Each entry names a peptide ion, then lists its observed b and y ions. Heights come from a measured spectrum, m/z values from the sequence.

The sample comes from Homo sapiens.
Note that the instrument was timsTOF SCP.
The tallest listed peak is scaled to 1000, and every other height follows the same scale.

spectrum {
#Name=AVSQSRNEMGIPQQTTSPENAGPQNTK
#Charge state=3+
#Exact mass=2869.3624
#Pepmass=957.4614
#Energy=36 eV
m/z | intensidade | atribuição
--- | --- | ---
528.26 | 652 | y10++
587.29 | 374 | b11++
587.31 | 118 | y5
622.30 | 679 | y12++
635.81 | 572 | b12++
644.34 | 417 | y6
715.37 | 374 | y7
736.85 | 508 | y14++
763.87 | 433 | b14++
814.40 | 417 | b15++
829.42 | 294 | y8
849.41 | 508 | y16++
908.44 | 508 | b17++
958.46 | 1000 | y9
1003.46 | 283 | b9
1055.51 | 385 | y10
1114.02 | 647 | b21++
1142.53 | 428 | b22++
1142.54 | 112 | y11
1173.57 | 107 | b11
}

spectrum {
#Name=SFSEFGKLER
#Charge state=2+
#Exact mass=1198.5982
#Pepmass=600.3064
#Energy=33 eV
m/z | intensidade | atribuição
--- | --- | ---
235.11 | 251 | b2
322.14 | 387 | b3
417.25 | 328 | y3
451.18 | 127 | b4
545.34 | 305 | y4
598.25 | 116 | b5
602.36 | 1000 | y5
655.27 | 201 | b6
749.43 | 520 | y6
783.37 | 260 | b7
878.47 | 212 | y7
965.51 | 429 | y8
1025.49 | 181 | b9
1112.57 | 28 | y9
}

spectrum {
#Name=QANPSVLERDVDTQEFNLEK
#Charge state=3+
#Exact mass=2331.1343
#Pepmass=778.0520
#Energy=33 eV
m/z | intensidade | atribuição
--- | --- | ---
200.10 | 320 | b2
314.15 | 600 | b3
390.20 | 1000 | y6++
411.20 | 223 | b4
504.75 | 674 | y8++
562.27 | 503 | y9++
597.30 | 823 | b6
650.35 | 394 | y5
710.38 | 440 | b7
713.35 | 731 | b13++
779.39 | 720 | y6
811.89 | 520 | y13++
839.43 | 269 | b8
868.43 | 543 | y14++
907.45 | 332 | y7
915.44 | 263 | b16++
917.96 | 354 | y15++
961.48 | 366 | y16++
1010.01 | 371 | y17++
1067.03 | 400 | y18++
1093.52 | 440 | b19++
1102.55 | 343 | y19++
}

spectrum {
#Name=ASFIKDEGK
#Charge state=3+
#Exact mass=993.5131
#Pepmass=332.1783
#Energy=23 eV
m/z | intensidade | atribuição
--- | --- | ---
204.13 | 461 | y2
333.18 | 276 | y3
418.73 | 413 | y7++
419.23 | 315 | b4
448.20 | 866 | y4
462.25 | 563 | y8++
576.30 | 1000 | y5
689.38 | 244 | y6
}

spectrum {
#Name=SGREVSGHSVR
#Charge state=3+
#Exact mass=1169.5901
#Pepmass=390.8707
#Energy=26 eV
m/z | intensidade | atribuição
--- | --- | ---
301.16 | 992 | b3
361.22 | 746 | y3
498.28 | 198 | y4
529.27 | 603 | b5
542.29 | 1000 | y10++
555.30 | 651 | y5
616.30 | 492 | b6
642.33 | 373 | y6
673.33 | 294 | b7
}

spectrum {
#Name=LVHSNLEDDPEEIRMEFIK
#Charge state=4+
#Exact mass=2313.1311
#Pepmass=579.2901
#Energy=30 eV
m/z | intensidade | atribuição
--- | --- | ---
260.20 | 99 | y2
350.22 | 483 | b3
397.21 | 49 | b7++
407.27 | 478 | y3
437.25 | 286 | b4
454.73 | 846 | b8++
468.77 | 604 | y7++
512.24 | 742 | b9++
533.29 | 324 | y8++
536.31 | 374 | y4
551.29 | 478 | b5
597.81 | 555 | y9++
646.34 | 736 | y10++
664.38 | 236 | b6
703.85 | 632 | y11++
761.37 | 1000 | y12++
793.42 | 571 | b7
825.89 | 494 | y13++
936.53 | 110 | y7
1378.61 | 302 | b12
}

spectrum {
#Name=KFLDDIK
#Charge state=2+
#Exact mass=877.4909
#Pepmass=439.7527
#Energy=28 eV
m/z | intensidade | atribuição
--- | --- | ---
260.20 | 546 | y2
389.25 | 946 | b3
490.25 | 946 | y4
504.28 | 385 | b4
603.33 | 1000 | y5
619.31 | 954 | b5
732.39 | 269 | b6
750.40 | 362 | y6
}

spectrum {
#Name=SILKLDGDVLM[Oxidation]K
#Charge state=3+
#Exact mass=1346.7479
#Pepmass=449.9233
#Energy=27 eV
m/z | intensidade | atribuição
--- | --- | ---
294.15 | 436 | y2
442.30 | 645 | b4
453.73 | 718 | y8++
517.78 | 523 | y9++
555.39 | 537 | b5
574.32 | 1000 | y10++
678.35 | 477 | y6
727.43 | 369 | b7
793.38 | 490 | y7
842.46 | 356 | b8
906.46 | 161 | y8
}

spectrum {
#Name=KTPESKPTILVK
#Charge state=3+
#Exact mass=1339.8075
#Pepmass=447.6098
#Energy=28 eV
m/z | intensidade | atribuição
--- | --- | ---
246.18 | 712 | y2
335.73 | 420 | y6++
359.27 | 246 | y3
399.78 | 354 | y7++
443.29 | 273 | y8++
456.25 | 30 | b4
472.35 | 168 | y4
491.78 | 438 | b9++
507.81 | 201 | y9++
543.28 | 291 | b5
548.32 | 312 | b10++
556.34 | 850 | y10++
573.40 | 216 | y5
597.86 | 372 | b11++
606.86 | 511 | y11++
670.45 | 1000 | y6
671.37 | 138 | b6
798.54 | 165 | y7
869.47 | 427 | b8
885.58 | 153 | y8
1014.62 | 448 | y9
1111.67 | 171 | y10
}

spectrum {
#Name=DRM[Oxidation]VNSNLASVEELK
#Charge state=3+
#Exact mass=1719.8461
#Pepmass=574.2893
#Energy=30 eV
m/z | intensidade | atribuição
--- | --- | ---
309.18 | 257 | y5++
316.64 | 387 | b5++
360.16 | 354 | b6++
388.21 | 409 | y7++
389.24 | 191 | y3
417.18 | 254 | b7++
419.17 | 227 | b3
473.72 | 174 | b8++
518.24 | 453 | b4
518.28 | 188 | y4
617.35 | 224 | y5
632.28 | 257 | b5
704.38 | 511 | y6
719.31 | 69 | b6
775.42 | 1000 | y7
833.36 | 467 | b7
888.50 | 188 | y8
946.44 | 301 | b8
1002.55 | 130 | y9
1089.58 | 94 | y10
}

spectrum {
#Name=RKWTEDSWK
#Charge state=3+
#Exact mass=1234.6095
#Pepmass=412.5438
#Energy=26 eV
m/z | intensidade | atribuição
--- | --- | ---
285.20 | 488 | b2
286.67 | 334 | b4++
333.19 | 265 | y2
351.19 | 522 | b5++
383.17 | 387 | y6++
408.70 | 324 | b6++
420.22 | 206 | y3
452.22 | 362 | b7++
471.28 | 1000 | b3
535.25 | 331 | y4
572.33 | 199 | b4
664.29 | 293 | y5
765.34 | 244 | y6
816.40 | 380 | b6
903.43 | 251 | b7
}

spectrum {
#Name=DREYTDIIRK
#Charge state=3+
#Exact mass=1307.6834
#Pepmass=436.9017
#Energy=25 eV
m/z | intensidade | atribuição
--- | --- | ---
265.19 | 264 | y4++
303.21 | 202 | y2
322.71 | 283 | y5++
333.15 | 262 | b5++
401.18 | 285 | b3
416.30 | 1000 | y3
529.38 | 568 | y4
564.24 | 738 | b4
644.41 | 573 | y5
665.29 | 188 | b5
745.46 | 170 | y6
780.32 | 390 | b6
893.40 | 136 | b7
}

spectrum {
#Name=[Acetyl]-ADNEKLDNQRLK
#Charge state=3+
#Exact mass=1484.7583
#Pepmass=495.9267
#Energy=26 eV
m/z | intensidade | atribuição
--- | --- | ---
229.08 | 1000 | b2
329.70 | 532 | y5++
387.22 | 856 | y6++
416.30 | 914 | y3
507.81 | 827 | y8++
544.36 | 633 | y4
572.33 | 554 | y9++
629.35 | 741 | y10++
658.40 | 446 | y5
670.33 | 878 | b11++
686.86 | 979 | y11++
713.35 | 331 | b6
773.43 | 669 | y6
886.51 | 72 | y7
}